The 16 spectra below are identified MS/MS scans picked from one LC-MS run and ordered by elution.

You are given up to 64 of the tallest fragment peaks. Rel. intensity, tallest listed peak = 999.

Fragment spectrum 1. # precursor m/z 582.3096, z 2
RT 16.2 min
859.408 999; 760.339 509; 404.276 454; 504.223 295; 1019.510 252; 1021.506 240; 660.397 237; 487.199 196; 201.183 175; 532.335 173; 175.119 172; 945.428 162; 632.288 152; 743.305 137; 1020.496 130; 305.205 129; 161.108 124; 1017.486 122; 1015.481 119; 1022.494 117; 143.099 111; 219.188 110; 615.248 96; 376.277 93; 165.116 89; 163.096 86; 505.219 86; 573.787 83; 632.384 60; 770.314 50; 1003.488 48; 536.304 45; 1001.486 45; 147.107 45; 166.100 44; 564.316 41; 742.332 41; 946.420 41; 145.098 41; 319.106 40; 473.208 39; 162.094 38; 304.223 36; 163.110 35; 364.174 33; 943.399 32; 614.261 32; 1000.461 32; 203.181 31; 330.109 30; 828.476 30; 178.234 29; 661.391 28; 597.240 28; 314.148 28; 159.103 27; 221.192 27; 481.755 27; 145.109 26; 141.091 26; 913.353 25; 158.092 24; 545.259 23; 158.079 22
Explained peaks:
- y1+ +R, 175.12
- y4+ +PAC[+58.0055], 504.22
- y5+ +Q, 632.29
- y6+ +Q, 760.34
- b1+ +[+304.2054]-V, 404.28
- b2+ +Q, 532.34
- b3+ +Q, 660.40
- b5+ +PA, 828.48
- y1-NH3+, 158.09
- y2-NH3+, 319.11
- y4-NH3+, 487.20
- y5-NH3+, 615.25
- y6-NH3+, 743.31
- precursor-NH3++, 573.79
- int PAC[+58.0055], 330.11
Leading candidate: [+304.2054]-VQQPAC[+58.0055]R
Probability correct: 0.90
Observed mass: 1162.605 Da

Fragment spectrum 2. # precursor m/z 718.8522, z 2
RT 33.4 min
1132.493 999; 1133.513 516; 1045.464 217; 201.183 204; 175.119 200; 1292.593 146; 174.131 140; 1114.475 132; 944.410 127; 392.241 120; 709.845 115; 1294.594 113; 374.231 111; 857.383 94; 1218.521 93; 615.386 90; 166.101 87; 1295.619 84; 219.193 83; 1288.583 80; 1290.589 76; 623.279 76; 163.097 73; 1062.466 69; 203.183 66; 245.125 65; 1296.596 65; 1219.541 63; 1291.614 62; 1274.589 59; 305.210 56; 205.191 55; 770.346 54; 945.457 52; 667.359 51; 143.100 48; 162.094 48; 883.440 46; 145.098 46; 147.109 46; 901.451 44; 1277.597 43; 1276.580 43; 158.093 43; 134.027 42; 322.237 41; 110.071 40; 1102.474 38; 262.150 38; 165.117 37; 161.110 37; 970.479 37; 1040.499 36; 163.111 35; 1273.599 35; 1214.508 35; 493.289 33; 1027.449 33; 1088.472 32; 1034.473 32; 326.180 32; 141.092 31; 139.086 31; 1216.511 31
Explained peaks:
- y1+ +R, 175.12
- y2+ +S, 262.15
- y5+ +SC[+58.0055]L, 623.28
- y6+ +F, 770.35
- y7+ +S, 857.38
- y8+ +S, 944.41
- y9+ +T, 1045.46
- b1+ +[+304.2054]-S, 392.24
- b2+ +T, 493.29
- b4+ +SS, 667.36
- b6+ +FS, 901.45
- b7+ +C[+58.0055], 1062.47
- y1-NH3+, 158.09
- y2-NH3+, 245.13
- y9-H2O+, 1027.45
- b6-H2O+, 883.44
- a7+, 1034.47
- precursor-H2O++, 709.85
- tag ion, 305.21
Leading candidate: [+304.2054]-STSSFSC[+58.0055]LSR
Probability correct: 0.90
Taxon: Homo sapiens
Observed mass: 1435.690 Da

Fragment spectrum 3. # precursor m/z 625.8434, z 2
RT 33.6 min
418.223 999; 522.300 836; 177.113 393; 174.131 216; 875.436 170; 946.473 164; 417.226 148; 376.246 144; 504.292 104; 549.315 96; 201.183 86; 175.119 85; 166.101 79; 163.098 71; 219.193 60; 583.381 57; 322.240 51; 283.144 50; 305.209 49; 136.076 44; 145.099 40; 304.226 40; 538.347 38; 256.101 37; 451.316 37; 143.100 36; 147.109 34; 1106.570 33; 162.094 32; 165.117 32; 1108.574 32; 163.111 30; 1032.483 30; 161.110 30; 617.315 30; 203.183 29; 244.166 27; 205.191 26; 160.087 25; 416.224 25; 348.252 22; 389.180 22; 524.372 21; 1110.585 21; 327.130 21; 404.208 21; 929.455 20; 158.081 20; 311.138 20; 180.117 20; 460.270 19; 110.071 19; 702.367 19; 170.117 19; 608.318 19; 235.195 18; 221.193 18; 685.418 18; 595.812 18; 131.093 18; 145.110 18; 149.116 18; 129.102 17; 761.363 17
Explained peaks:
- y1+ +R, 175.12
- y4+ +FNL, 549.32
- y7+ +PND, 875.44
- b1+ +[iTRAQ8plex]-A, 376.25
- b4+ +PND, 702.37
- y6-NH3+, 761.36
- a1+, 348.25
Leading candidate: [iTRAQ8plex]-APNDFNLR
Probability correct: 0.90
Molecular formula: C48[13C]7H87N16[15N]O16
Calculated mass: 1249.6722 Da
Precursor error: +0.0 ppm
Intensity explained: 11%
Bond coverage: 3 of 7
Taxon: Bos taurus
Observed mass: 1249.672 Da

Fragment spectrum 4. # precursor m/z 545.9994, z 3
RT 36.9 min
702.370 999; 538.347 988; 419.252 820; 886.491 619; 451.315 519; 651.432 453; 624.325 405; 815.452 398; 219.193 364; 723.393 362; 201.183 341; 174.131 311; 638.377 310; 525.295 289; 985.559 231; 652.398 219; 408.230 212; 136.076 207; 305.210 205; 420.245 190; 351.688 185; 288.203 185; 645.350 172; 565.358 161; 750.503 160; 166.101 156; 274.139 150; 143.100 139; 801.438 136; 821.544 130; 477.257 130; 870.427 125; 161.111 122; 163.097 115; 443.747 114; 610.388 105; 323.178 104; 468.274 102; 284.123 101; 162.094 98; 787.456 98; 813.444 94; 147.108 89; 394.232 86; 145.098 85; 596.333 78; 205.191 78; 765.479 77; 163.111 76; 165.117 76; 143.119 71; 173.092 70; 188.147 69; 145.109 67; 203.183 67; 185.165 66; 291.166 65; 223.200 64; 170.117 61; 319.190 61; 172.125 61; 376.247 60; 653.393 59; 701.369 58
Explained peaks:
- y1+ +K[iTRAQ8plex], 451.32
- y2+ +S, 538.35
- y3+ +I, 651.43
- y4+ +V, 750.50
- y5+ +A, 821.54
- b1+ +[iTRAQ8plex]-N, 419.25
- b3+ +PE, 645.35
- b4+ +G, 702.37
- b5+ +I, 815.45
- b6+ +A, 886.49
- b7+ +V, 985.56
- a5+, 787.46
- int PEG, 284.12
- tag ion, 305.21
Leading candidate: [iTRAQ8plex]-NPEGIAVISK[iTRAQ8plex]
Probability correct: 0.99
Molecular formula: C59[13C]14H126N18[15N]2O21
Calculated mass: 1634.9817 Da
Precursor error: -3.2 ppm
Intensity explained: 46%
Bond coverage: 8 of 9
Taxon: Bos taurus
Observed mass: 1634.976 Da

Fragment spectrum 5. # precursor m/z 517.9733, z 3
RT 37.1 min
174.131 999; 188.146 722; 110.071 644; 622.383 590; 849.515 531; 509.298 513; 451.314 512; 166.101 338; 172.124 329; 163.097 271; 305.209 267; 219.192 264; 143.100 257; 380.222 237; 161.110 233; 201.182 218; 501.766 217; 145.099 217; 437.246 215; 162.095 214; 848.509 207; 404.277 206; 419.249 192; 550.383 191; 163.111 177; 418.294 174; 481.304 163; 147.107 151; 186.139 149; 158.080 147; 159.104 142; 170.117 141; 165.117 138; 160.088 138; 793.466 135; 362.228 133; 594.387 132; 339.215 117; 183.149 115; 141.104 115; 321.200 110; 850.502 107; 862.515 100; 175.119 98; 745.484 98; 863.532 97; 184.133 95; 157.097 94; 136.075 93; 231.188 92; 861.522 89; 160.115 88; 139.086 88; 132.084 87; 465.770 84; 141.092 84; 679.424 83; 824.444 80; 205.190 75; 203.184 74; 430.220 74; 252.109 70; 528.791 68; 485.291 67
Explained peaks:
- y1+ +K[iTRAQ8plex], 451.31
- y2+ +V, 550.38
- y3+ +E, 679.42
- y4+ +N, 793.47
- y5++ +H, 465.77
- b1+ +[iTRAQ8plex]-G, 362.23
- b2+ +F, 509.30
- b3+ +L, 622.38
- b4++ +H, 380.22
- b5++ +N, 437.25
- b6++ +E, 501.77
- a2+, 481.30
- a3+, 594.39
- imm H, 110.07
- tag ion, 305.21
Leading candidate: [iTRAQ8plex]-GFLHNEVK[iTRAQ8plex]
Probability correct: 0.99
Molecular formula: C57[13C]14H114N18[15N]2O18
Calculated mass: 1550.9030 Da
Precursor error: -3.2 ppm
Intensity explained: 32%
Bond coverage: 7 of 7
Observed mass: 1550.898 Da

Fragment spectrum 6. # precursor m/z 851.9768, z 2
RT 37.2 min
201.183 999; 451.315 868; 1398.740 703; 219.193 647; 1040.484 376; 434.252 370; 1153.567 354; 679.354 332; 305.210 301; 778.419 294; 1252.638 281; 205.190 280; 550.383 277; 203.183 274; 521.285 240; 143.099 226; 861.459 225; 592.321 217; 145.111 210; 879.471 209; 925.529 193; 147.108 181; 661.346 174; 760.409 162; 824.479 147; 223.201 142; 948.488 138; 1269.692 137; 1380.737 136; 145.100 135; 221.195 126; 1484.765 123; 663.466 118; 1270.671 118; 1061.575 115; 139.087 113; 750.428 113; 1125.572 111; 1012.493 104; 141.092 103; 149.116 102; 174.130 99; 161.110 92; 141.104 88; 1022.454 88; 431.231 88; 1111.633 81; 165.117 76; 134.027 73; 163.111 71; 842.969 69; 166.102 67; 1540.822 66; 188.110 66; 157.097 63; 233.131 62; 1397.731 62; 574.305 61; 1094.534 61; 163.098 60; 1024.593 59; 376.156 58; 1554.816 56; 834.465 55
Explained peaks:
- y1+ +K[+304.2054], 451.32
- y2+ +V, 550.38
- y3+ +L, 663.47
- y4+ +C[+58.0055], 824.48
- y5+ +T, 925.53
- y6+ +V, 1024.59
- y7+ +S, 1111.63
- y9+ +SA, 1269.69
- b1+ +[+304.2054]-E, 434.25
- b2+ +S, 521.29
- b3+ +A, 592.32
- b4+ +S, 679.35
- b5+ +V, 778.42
- b6+ +T, 879.47
- b7+ +C[+58.0055], 1040.48
- b8+ +L, 1153.57
- b9+ +V, 1252.64
- b3-H2O+, 574.31
- b4-H2O+, 661.35
- b5-H2O+, 760.41
- b6-H2O+, 861.46
- a5+, 750.43
- a7+, 1012.49
- a8+, 1125.57
- precursor-H2O++, 842.97
- tag ion, 305.21
Leading candidate: [+304.2054]-ESASVTC[+58.0055]LVK[+304.2054]
Probability correct: 0.90
Observed mass: 1701.939 Da

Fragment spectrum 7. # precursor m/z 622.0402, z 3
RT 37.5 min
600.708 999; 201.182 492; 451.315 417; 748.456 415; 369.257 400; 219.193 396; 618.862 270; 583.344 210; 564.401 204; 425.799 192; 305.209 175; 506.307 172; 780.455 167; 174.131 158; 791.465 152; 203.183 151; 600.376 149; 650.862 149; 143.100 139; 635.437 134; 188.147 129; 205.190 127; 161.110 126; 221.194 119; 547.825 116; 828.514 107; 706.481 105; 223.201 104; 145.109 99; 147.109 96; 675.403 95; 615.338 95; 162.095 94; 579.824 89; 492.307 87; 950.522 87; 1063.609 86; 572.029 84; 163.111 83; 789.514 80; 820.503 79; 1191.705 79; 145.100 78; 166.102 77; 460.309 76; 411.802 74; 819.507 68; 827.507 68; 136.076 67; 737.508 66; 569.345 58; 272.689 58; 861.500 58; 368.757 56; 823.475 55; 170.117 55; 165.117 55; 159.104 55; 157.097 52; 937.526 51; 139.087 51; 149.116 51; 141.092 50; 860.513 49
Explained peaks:
- y1+ +K[+304.2054], 451.32
- y2+ +L, 564.40
- y3+ +A, 635.44
- y4+ +A, 706.48
- b1+ +[+304.2054]-K[+304.2054], 737.51
- b1++, 369.26
- b2++ +L, 425.80
- b3++ +C[+58.0055], 506.31
- b4++ +M[+15.9949], 579.82
- b5++ +A, 615.34
- b6++ +A, 650.86
- y5-CH4SO+, 789.51
- y6-CH4SO+, 950.52
- y7-CH4SO+, 1063.61
- precursor-CH4SO+++, 600.71
- tag ion, 305.21
Leading candidate: [+304.2054]-K[+304.2054]LC[+58.0055]M[+15.9949]AALK[+304.2054]
Probability correct: 0.90
Observed mass: 1863.099 Da

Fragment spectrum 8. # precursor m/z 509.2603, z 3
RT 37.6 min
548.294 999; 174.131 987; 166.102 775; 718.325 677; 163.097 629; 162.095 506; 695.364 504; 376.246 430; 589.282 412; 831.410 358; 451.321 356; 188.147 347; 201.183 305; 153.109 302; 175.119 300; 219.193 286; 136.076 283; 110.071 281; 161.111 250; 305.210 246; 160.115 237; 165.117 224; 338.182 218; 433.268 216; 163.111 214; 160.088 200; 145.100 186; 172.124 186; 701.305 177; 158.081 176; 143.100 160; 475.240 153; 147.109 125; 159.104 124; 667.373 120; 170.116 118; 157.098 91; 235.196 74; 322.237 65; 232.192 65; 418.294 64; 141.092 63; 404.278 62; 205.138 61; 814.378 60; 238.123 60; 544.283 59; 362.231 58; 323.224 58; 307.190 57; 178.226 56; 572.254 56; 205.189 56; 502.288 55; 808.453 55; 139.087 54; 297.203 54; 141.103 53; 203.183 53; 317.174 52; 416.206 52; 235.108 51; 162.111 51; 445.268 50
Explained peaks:
- y1+ +R, 175.12
- y2+ +Y, 338.18
- y3+ +H, 475.24
- y3++, 238.12
- y4+ +N, 589.28
- y5+ +E, 718.33
- y6+ +L, 831.41
- y6++, 416.21
- b1+ +[iTRAQ8plex]-A, 376.25
- b2+ +G, 433.27
- b3+ +D, 548.29
- b4+ +F, 695.36
- b5+ +L, 808.45
- y4-NH3+, 572.25
- y5-NH3+, 701.31
- y6-NH3+, 814.38
- a4+, 667.37
- imm H, 110.07
- imm Y, 136.08
- tag ion, 305.21
Leading candidate: [iTRAQ8plex]-AGDFLENHYR
Probability correct: 0.99
Molecular formula: C61[13C]7H100N19[15N]O20
Calculated mass: 1524.7628 Da
Precursor error: -2.4 ppm
Intensity explained: 41%
Bond coverage: 9 of 9
Observed mass: 1524.759 Da

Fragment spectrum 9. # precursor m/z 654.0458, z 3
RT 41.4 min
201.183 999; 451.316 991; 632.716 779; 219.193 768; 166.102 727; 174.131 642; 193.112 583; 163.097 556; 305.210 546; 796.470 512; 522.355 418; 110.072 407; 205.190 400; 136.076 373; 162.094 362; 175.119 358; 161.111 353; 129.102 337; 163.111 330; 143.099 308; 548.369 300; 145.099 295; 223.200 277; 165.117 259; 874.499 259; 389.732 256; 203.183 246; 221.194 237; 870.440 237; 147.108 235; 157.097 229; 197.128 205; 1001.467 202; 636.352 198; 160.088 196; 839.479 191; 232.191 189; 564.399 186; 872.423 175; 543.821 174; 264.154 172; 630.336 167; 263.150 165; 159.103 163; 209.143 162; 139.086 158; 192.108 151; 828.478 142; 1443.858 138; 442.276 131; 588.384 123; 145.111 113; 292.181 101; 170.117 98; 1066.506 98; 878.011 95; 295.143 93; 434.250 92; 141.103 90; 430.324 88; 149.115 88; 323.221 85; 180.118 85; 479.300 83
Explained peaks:
- y1+ +K[iTRAQ8plex], 451.32
- y2+ +L, 564.40
- y4+ +M[Oxidation]Y, 874.50
- b3++ +[iTRAQ8plex]-GK[iTRAQ8plex]Y, 479.30
- b4++ +E, 543.82
- precursor-CH4SO+++, 632.72
- imm Y, 136.08
- tag ion, 305.21
Leading candidate: [iTRAQ8plex]-GK[iTRAQ8plex]YEM[Oxidation]YLK[iTRAQ8plex]
Probability correct: 0.90
Molecular formula: C69[13C]21H146N19[15N]3O23S
Calculated mass: 1959.1267 Da
Precursor error: -5.7 ppm
Intensity explained: 19%
Bond coverage: 4 of 7
Taxon: Bos taurus
Observed mass: 1959.116 Da

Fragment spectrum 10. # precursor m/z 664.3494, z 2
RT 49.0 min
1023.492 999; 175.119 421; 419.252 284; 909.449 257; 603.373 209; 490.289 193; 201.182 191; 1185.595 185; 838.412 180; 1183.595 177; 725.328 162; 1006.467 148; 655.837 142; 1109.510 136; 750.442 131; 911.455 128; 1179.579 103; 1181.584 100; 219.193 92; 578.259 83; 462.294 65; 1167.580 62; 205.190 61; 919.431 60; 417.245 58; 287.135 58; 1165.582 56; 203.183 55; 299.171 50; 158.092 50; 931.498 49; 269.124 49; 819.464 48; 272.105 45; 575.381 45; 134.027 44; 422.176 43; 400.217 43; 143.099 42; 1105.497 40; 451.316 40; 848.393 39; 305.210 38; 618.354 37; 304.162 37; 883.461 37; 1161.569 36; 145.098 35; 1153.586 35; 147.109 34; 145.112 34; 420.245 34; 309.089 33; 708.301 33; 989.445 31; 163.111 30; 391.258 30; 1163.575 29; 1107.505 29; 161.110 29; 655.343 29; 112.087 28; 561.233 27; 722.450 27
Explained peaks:
- y1+ +R, 175.12
- y2+ +E, 304.16
- y3+ +L, 417.25
- y4+ +C[+58.0055], 578.26
- y5+ +F, 725.33
- y6+ +L, 838.41
- y7+ +A, 909.45
- b1+ +[+304.2054]-N, 419.25
- b2+ +A, 490.29
- b3+ +L, 603.37
- b4+ +F, 750.44
- b5+ +C[+58.0055], 911.46
- b7+ +LE, 1153.59
- y1-NH3+, 158.09
- y2-NH3+, 287.14
- y3-NH3+, 400.22
- y4-NH3+, 561.23
- y5-NH3+, 708.30
- a1+, 391.26
- a2+, 462.29
- a3+, 575.38
- a4+, 722.45
- a5+, 883.46
- precursor-H2O++, 655.34
- precursor-NH3++, 655.84
- int FC[+58.0055], 309.09
- int LFC[+58.0055], 422.18
- imm R-NH3, 112.09
- tag ion, 305.21
Leading candidate: [+304.2054]-NALFC[+58.0055]LER
Probability correct: 0.90
Taxon: Bos taurus
Observed mass: 1326.684 Da

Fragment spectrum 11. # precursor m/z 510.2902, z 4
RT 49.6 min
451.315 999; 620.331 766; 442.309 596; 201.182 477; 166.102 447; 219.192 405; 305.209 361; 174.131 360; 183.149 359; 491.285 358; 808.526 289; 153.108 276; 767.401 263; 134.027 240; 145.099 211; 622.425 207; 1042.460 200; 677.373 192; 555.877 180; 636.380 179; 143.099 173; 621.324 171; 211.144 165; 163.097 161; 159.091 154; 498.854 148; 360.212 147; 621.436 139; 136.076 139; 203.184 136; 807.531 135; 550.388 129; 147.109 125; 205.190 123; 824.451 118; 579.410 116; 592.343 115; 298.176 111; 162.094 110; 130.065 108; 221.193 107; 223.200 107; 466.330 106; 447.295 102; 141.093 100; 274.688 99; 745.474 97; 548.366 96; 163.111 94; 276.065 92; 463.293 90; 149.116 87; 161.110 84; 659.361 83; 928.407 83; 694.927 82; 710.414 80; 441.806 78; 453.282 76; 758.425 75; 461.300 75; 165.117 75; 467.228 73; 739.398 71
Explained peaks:
- y1+ +K[+304.2054], 451.32
- y2++ +K[+304.2054], 442.31
- y3++ +L, 498.85
- y4++ +N, 555.88
- y5++ +C[+58.0055], 636.38
- b1+ +[+304.2054]-W, 491.29
- b2+ +E, 620.33
- b3+ +F, 767.40
- b4+ +C[+58.0055], 928.41
- b5+ +N, 1042.46
- a1+, 463.29
- a2+, 592.34
- a3+, 739.40
- imm W, 159.09
- tag ion, 305.21
Leading candidate: [+304.2054]-WEFC[+58.0055]NLK[+304.2054]K[+304.2054]
Probability correct: 0.90
Taxon: Bos taurus
Observed mass: 2037.132 Da

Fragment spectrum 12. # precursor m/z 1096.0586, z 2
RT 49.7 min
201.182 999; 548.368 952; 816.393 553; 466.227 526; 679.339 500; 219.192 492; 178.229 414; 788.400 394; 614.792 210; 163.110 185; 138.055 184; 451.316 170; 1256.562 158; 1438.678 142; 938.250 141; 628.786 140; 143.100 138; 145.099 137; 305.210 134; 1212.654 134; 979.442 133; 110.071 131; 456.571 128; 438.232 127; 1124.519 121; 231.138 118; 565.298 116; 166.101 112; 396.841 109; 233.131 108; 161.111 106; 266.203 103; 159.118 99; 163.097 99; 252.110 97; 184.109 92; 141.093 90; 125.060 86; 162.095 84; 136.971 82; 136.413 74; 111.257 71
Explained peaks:
- y1+ +K[+304.2054], 451.32
- y2+ +P, 548.37
- y8+, 1212.65
- b1+ +[+304.2054]-C[+58.0055], 466.23
- b2+ +V, 565.30
- b3+ +N, 679.34
- b4+ +H, 816.39
- b8+, 1256.56
- b8++, 628.79
- a1+, 438.23
- a4+, 788.40
- int NH, 252.11
- imm H, 110.07
- tag ion, 305.21
Leading candidate: [+304.2054]-C[+58.0055]VNHYGGYLC[+58.0055]LPK[+304.2054]
Probability correct: 0.90
Taxon: Bos taurus
Observed mass: 2190.103 Da

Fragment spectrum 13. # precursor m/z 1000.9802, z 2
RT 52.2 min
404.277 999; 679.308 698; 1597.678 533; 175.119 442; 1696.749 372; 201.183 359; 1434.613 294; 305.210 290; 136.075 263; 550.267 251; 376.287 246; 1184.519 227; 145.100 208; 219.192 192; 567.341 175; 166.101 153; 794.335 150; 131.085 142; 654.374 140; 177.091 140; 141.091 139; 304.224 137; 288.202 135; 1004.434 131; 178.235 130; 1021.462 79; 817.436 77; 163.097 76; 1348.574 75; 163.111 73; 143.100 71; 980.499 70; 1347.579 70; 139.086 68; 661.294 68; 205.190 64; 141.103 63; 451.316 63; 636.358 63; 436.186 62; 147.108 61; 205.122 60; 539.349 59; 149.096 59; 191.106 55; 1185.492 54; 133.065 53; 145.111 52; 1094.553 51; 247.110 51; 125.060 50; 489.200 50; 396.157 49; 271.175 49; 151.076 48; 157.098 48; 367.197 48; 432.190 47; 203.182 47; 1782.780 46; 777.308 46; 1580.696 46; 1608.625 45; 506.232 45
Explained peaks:
- y1+ +R, 175.12
- y2+ +I, 288.20
- y4+ +TC[+58.0055], 550.27
- y5+ +E, 679.31
- y6+ +D, 794.34
- y8+ +NL, 1021.46
- y9+ +Y, 1184.52
- y10+ +Y, 1347.58
- y11+ +S, 1434.61
- y12+ +Y, 1597.68
- b1+ +[+304.2054]-V, 404.28
- b2+ +Y, 567.34
- b3+ +S, 654.37
- b4+ +Y, 817.44
- b5+ +Y, 980.50
- b6+ +N, 1094.55
- y2-NH3+, 271.18
- y3-NH3+, 432.19
- y5-H2O+, 661.29
- y6-NH3+, 777.31
- y8-NH3+, 1004.43
- b3-H2O+, 636.36
- b11-NH3+, 1696.75
- a1+, 376.29
- a2+, 539.35
- imm Y, 136.08
- tag ion, 305.21
- y10+ iso1, 1348.57
Leading candidate: [+304.2054]-VYSYYNLDETC[+58.0055]IR
Probability correct: 0.90
Taxon: Bos taurus
Observed mass: 1999.946 Da

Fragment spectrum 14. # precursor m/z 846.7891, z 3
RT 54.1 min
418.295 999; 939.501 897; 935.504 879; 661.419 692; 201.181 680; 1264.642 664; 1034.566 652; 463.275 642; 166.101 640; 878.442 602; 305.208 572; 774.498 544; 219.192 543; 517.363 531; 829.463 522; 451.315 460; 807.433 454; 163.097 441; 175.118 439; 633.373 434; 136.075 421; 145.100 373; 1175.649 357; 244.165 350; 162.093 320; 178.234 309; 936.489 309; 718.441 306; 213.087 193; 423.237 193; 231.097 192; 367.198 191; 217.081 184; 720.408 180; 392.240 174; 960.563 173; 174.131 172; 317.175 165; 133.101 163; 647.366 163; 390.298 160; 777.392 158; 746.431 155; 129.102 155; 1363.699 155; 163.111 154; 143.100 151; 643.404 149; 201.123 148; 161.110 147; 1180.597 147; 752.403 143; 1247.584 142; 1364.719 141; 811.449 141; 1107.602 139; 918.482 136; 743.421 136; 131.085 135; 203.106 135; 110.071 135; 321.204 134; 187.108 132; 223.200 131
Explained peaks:
- y1+ +R, 175.12
- y3+ +TF, 423.24
- y5+ +PI, 633.37
- y6+ +S, 720.41
- y7+ +S, 807.43
- y8+ +Q, 935.50
- y9+ +V, 1034.57
- y11+ +ET, 1264.64
- y12+ +V, 1363.70
- y17++, 939.50
- b1+ +[iTRAQ8plex]-I, 418.30
- b2+ +V, 517.36
- b4+ +SG, 661.42
- b5+ +I, 774.50
- b9+, 1175.65
- y8-NH3+, 918.48
- b4-H2O+, 643.40
- a1+, 390.30
- int VS, 187.11
- int IS, 201.12
- int ET-H2O, 213.09
- int SE, 217.08
- int ET, 231.10
Leading candidate: [iTRAQ8plex]-IVSGISEGQVETVQSSPITFR
Probability correct: 0.99
Molecular formula: C104[13C]7H184N29[15N]O37
Calculated mass: 2537.3644 Da
Precursor error: -7.4 ppm
Intensity explained: 45%
Bond coverage: 13 of 20
Observed mass: 2537.345 Da

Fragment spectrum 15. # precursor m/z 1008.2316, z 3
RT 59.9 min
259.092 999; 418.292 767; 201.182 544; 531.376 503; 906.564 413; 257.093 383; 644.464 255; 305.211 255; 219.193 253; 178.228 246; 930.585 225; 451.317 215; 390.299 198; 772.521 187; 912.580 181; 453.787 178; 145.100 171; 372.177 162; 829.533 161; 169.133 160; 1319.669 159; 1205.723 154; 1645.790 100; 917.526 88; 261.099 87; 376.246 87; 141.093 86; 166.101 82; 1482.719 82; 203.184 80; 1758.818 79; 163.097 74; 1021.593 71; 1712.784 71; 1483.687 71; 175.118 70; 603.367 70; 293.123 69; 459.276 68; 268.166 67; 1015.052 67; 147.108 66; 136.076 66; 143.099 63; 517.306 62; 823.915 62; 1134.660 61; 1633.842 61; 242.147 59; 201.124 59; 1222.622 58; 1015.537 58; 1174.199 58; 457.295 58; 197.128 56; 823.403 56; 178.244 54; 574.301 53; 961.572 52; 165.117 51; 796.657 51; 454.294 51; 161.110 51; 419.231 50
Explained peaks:
- y1+ +K[iTRAQ8plex], 451.32
- y5+, 906.56
- y5++, 453.79
- y6+ +D, 1021.59
- y7+ +I, 1134.66
- y8+ +A, 1205.72
- y8++, 603.37
- b1+ +[iTRAQ8plex]-I, 418.29
- b2+ +L, 531.38
- b3+ +L, 644.46
- b4+ +Q, 772.52
- b5+ +G, 829.53
- b6+ +T, 930.59
- b6-H2O+, 912.58
- a1+, 390.30
- int PVA, 268.17
- tag ion, 305.21
Leading candidate: [iTRAQ8plex]-ILLQGTPVAQM[Oxidation]TEDAIDGERLK[iTRAQ8plex]
Probability correct: 0.90
Molecular formula: C117[13C]14H224N34[15N]2O42S
Calculated mass: 3021.6630 Da
Precursor error: +3.3 ppm
Intensity explained: 41%
Bond coverage: 11 of 21
Taxon: Bos taurus
Observed mass: 3021.673 Da

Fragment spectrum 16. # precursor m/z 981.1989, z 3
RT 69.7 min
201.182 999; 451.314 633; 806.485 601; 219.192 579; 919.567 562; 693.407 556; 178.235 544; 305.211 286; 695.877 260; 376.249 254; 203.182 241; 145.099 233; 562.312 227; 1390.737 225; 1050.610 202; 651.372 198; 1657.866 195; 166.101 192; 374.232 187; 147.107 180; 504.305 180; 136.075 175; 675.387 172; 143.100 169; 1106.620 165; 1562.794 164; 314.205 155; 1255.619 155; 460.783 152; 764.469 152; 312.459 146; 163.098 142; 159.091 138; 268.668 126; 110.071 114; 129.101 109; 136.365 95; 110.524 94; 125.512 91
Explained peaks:
- y1+ +K[iTRAQ8plex], 451.31
- y10+, 1390.74
- y10++, 695.88
- y12+ +GD, 1562.79
- b4+, 693.41
- b5+ +I, 806.49
- b6+ +I, 919.57
- b7+ +M, 1050.61
- b3-H2O+, 562.31
- b4-H2O+, 675.39
- int SII, 314.21
- tag ion, 305.21
Leading candidate: [iTRAQ8plex]-STSIIIMLTDGDANVGESRPEK[iTRAQ8plex]
Probability correct: 0.90
Molecular formula: C111[13C]14H213N33[15N]2O43S
Calculated mass: 2940.5688 Da
Precursor error: +2.1 ppm
Intensity explained: 40%
Bond coverage: 7 of 21
Taxon: Bos taurus
Observed mass: 2940.575 Da

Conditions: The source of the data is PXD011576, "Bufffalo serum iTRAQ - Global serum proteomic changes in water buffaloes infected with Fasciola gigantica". Species of origin: Bos taurus. The study examines how infection with the liver fluke Fasciola gigantica changes the serum proteome of water buffaloes, in search of diagnostic biomarkers. Infected and mock-infected buffaloes were sampled at 3, 42 and 70 days post-infection, and pooled serum samples were compared by iTRAQ 8-plex labelling. Selected proteins were then validated by PRM. Serum depleted of abundant proteins (ProteoMiner), trypsin digested, iTRAQ 8-plex labelled, pooled, high-pH reversed-phase fractionated; nanoLC C18 on Orbitrap Fusion Lumos, positive DDA. Sample details: material: serum; extract: abundant protein depletion (ProteoMiner), tryptic peptides. Digestion protease: trypsin. Fragmentation | HCD.